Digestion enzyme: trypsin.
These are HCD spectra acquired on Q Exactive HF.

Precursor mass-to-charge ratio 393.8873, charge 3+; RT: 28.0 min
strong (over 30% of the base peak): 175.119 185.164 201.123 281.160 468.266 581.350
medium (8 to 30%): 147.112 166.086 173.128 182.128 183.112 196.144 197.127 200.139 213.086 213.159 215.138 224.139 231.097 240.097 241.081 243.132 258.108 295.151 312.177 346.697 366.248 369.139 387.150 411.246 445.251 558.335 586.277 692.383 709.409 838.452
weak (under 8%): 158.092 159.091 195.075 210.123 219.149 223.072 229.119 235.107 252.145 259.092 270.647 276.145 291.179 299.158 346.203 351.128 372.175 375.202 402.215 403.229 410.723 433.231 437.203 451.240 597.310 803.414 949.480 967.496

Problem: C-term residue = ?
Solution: Arginine [R].

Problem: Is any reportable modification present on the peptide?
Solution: Nope.

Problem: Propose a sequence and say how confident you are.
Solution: {"VLEEQIGVHR": "very strong, 99%"}

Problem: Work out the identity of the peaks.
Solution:
  158.092 y1-17
  175.119 y1
  185.164 a2
  213.159 b2
  215.138 LE-28 internal
  231.097 EE-28 internal
  240.097 EQ-18 internal
  241.081 EE-18 internal
  243.132 LE internal
  258.108 EQ internal
  259.092 EE internal
  291.179 y5(2+)
  295.151 y2-17
  312.177 y2
  346.697 y6-17(2+)
  369.139 EEQ-18 internal
  372.175 LEE internal
  387.150 EEQ internal
  410.723 y7-18(2+)
  411.246 y3
  451.240 y4-17
  468.266 y4
  581.350 y5
  692.383 y6-17
  709.409 y6
  838.452 y7
  949.480 y8-18
  967.496 y8

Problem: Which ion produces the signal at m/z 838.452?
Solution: m/z 838.452 corresponds to y7, i.e. the last 7 residues (EQIGVHR), charge 1+.